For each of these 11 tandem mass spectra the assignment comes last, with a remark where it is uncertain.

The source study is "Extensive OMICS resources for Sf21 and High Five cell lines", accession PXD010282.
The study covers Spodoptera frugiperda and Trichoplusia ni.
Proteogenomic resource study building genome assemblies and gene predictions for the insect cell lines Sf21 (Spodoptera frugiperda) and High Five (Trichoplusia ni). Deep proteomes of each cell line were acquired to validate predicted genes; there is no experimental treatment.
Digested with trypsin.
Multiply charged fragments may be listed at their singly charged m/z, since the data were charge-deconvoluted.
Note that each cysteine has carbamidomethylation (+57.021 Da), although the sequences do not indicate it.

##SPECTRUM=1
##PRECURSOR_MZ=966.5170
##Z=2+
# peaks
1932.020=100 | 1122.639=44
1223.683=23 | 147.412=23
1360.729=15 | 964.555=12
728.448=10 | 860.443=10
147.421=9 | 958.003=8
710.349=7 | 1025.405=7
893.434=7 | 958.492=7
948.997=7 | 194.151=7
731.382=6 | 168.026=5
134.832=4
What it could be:
1. LVMNNHTGTHVLNNVLR 0.90
Measured neutral mass: 1931.019 Da
Peak annotations: y6 at 728.448, y8 at 964.555, y10 at 1122.639, y11 at 1223.683, y12 at 1360.729, y15++ at 860.443, precursor-NH3++ at 958.003, precursor at 1932.020

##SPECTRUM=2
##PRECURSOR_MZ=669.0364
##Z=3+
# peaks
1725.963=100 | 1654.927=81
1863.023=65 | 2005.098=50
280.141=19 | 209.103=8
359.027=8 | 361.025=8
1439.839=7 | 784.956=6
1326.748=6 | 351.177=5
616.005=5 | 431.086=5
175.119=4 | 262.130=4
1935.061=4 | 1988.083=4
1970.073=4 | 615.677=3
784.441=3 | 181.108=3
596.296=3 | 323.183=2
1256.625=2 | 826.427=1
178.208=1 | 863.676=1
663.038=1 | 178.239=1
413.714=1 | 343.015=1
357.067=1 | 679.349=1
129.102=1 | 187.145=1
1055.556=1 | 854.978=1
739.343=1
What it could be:
1. AAHASQLAALRDELAALQR 0.90
From protein: Kinesin-like protein (LOC113504608, A0A7E5WR31); Measured neutral mass: 2004.087 Da
Peak annotations: y1 at 175.119, y12 at 1326.748, y13 at 1439.839, y15 at 1654.927, y16 at 1725.963, y17 at 1863.023, b3 at 280.141, b4 at 351.177, b7 at 679.349, y16-NH3++ at 854.978, b3-H2O at 262.130, a4 at 323.183, precursor-H2O+++ at 663.038, precursor at 2005.098, internal-AH-CO at 181.108, internal-AH at 209.103

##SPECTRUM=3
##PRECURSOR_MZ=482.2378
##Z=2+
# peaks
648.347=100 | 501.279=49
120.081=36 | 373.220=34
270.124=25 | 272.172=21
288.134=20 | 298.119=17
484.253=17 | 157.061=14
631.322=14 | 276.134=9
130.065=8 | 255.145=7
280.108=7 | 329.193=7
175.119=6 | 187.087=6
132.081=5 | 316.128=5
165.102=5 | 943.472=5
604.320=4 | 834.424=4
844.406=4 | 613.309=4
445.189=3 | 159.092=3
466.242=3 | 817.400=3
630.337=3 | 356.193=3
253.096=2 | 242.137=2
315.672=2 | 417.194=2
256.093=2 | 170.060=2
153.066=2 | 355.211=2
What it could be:
1. EWFQTPR 0.99
Measured neutral mass: 962.461 Da
Peak annotations: y1 at 175.119, y2 at 272.172, y3 at 373.220, y4 at 501.279, y5 at 648.347, y6 at 834.424, b2 at 316.128, y2-NH3 at 255.145, y3-H2O at 355.211, y3-NH3 at 356.193, y4-NH3 at 484.253, y4-H2O++ at 242.137, y5-H2O at 630.337, y5-NH3 at 631.322, y5-H2O++ at 315.672, y6-NH3 at 817.400, b2-H2O at 298.119, b3-H2O at 445.189, a2 at 288.134, internal-FQ at 276.134, immonium F at 120.081, immonium W at 159.092

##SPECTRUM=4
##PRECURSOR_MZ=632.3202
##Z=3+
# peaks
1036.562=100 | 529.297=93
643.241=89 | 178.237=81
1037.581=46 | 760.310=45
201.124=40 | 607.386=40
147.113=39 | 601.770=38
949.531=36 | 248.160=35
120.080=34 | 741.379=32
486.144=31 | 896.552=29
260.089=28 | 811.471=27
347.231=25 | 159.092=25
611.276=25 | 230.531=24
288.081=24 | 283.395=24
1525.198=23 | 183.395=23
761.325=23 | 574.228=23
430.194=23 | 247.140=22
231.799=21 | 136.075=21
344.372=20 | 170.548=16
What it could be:
1. M(+15.99)DPDVSVVSGDAVFLVTK 0.90
Measured neutral mass: 1893.939 Da
Peak annotations: y1 at 147.113, y2 at 248.160, y3 at 347.231, y5 at 607.386, y9 at 949.531, y10 at 1036.562, b5 at 574.228, b7 at 760.310, b6-H2O at 643.241, internal-SGD at 260.089, immonium F at 120.080

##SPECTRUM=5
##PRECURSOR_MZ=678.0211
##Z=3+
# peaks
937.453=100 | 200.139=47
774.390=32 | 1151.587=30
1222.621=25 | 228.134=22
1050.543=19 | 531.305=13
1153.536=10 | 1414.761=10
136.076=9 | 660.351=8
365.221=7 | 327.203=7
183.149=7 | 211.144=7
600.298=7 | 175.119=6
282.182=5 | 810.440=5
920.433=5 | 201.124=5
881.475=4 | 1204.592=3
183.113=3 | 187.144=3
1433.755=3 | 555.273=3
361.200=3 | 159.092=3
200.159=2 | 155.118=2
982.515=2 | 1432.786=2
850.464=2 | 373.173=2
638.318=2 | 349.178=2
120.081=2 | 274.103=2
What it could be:
1. NIVTGDPLATIYNEGLWR 0.99
From protein: Centromere protein L (LOC113504327, A0A7E5WNS4); Measured neutral mass: 2031.041 Da
Peak annotations: y1 at 175.119, y2 at 361.200, y4 at 531.305, y5 at 660.351, y6 at 774.390, y7 at 937.453, y8 at 1050.543, y9 at 1151.587, y10 at 1222.621, y12 at 1432.786, b2 at 228.134, b3 at 327.203, b6 at 600.298, b8 at 810.440, b9 at 881.475, b10 at 982.515, y7-NH3 at 920.433, y12-H2O at 1414.761, a2 at 200.139, internal-VT-H2O at 183.113, internal-PL-CO at 183.149, internal-VT at 201.124, internal-PL at 211.144, internal-TGD at 274.103, internal-PLA at 282.182, internal-VTGD at 373.173, immonium Y at 136.076, immonium W at 159.092

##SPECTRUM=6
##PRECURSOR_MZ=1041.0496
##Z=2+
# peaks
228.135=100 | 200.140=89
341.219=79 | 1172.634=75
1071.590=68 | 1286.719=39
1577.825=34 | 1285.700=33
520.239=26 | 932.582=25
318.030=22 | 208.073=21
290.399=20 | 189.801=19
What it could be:
1. NILYEYLTGTGTHSVTLAK 0.90
From protein: Golgin subfamily A member 4-like isoform X1 (LOC113492689, A0A7E5VCV9); Measured neutral mass: 2080.085 Da
Peak annotations: y11 at 1071.590, y12 at 1172.634, y13 at 1285.700, y15 at 1577.825, b2 at 228.135, b3 at 341.219, a2 at 200.140

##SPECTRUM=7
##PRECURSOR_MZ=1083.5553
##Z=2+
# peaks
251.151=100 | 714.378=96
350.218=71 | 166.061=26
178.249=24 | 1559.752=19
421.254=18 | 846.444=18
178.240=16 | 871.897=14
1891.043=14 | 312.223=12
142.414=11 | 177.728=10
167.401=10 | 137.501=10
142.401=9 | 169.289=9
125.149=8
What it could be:
1. IHVAADGTVTSIDATPNLENK 0.60
Measured neutral mass: 2165.096 Da
Peak annotations: y6 at 714.378, b2 at 251.151, b3 at 350.218, b4 at 421.254, b9-H2O at 846.444

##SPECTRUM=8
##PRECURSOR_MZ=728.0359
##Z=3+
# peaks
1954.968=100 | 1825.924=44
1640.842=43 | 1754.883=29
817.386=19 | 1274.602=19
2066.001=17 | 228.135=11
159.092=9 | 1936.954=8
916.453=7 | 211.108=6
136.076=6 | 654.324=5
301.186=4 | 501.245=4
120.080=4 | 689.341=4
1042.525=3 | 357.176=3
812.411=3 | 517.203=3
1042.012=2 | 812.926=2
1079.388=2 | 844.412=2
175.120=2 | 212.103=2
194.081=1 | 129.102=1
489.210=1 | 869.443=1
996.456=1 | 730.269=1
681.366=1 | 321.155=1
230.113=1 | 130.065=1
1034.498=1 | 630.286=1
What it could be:
1. VQEANPLRPGFETLEYYR 0.99
From protein: Cytochrome P450 CYP12A2-like (LOC113498654, A0A7E5W1Q5); Measured neutral mass: 2181.086 Da
Peak annotations: y1 at 175.120, y3 at 501.245, y4 at 630.286, y6 at 844.412, y10 at 1274.602, y13 at 1640.842, y14 at 1754.883, y15 at 1825.924, y16 at 1954.968, y17++ at 1042.012, b2 at 228.135, b3 at 357.176, y2-NH3 at 321.155, y13-NH3++ at 812.411, y14-NH3++ at 869.443, y16-H2O at 1936.954, y17-NH3 at 2066.001, b2-NH3 at 211.108, internal-NP at 212.103, immonium F at 120.080, immonium Y at 136.076

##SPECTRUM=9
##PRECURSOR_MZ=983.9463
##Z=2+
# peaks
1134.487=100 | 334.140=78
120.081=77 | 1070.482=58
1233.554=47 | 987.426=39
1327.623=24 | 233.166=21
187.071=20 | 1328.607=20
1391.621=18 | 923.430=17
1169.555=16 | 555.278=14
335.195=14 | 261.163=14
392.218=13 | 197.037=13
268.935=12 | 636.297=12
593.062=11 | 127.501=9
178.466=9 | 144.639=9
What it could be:
1. GEFIESAVFNGNM(+15.99)YGTSK 0.99
From protein: guanylate kinase (LOC113496570, A0A7E5VTJ5); Measured neutral mass: 1965.878 Da
Peak annotations: y3 at 335.195, y4 at 392.218, y5 at 555.278, y9 at 987.426, y10 at 1134.487, y11 at 1233.554, y13 at 1391.621, b2 at 187.071, b3 at 334.140, y11-CH4SO at 1169.555, y13-CH4SO at 1327.623, immonium F at 120.081

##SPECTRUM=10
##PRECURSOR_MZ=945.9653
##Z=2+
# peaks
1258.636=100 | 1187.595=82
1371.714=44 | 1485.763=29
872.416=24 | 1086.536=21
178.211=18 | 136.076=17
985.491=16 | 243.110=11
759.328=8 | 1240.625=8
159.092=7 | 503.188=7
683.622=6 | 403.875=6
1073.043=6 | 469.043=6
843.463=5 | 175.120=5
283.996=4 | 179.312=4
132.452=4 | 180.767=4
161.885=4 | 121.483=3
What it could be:
1. YNQNLATTIIEEYYR 0.99
Measured neutral mass: 1889.916 Da
Peak annotations: y1 at 175.120, y5 at 759.328, y6 at 872.416, y7 at 985.491, y8 at 1086.536, y9 at 1187.595, y10 at 1258.636, y11 at 1371.714, y12 at 1485.763, y10-H2O at 1240.625, b4-NH3 at 503.188, internal-NQ at 243.110, immonium Y at 136.076

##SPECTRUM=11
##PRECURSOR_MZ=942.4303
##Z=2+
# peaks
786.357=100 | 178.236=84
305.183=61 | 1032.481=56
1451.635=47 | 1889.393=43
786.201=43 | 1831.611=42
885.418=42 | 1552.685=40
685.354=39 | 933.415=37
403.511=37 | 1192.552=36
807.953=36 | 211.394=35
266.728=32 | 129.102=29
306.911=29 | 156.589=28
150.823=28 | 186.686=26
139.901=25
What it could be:
1. (-17.03)-QAANRFDVFCCVQGTK 0.90
From protein: NPC intracellular cholesterol transporter 1 isoform X1 (LOC113497190, A0A7E5VWB4); Measured neutral mass: 1882.846 Da
Peak annotations: y3 at 305.183, b7 at 786.357, b8 at 885.418, b9 at 1032.481, b12 at 1451.635, y1-H2O at 129.102, precursor-H2O++ at 933.415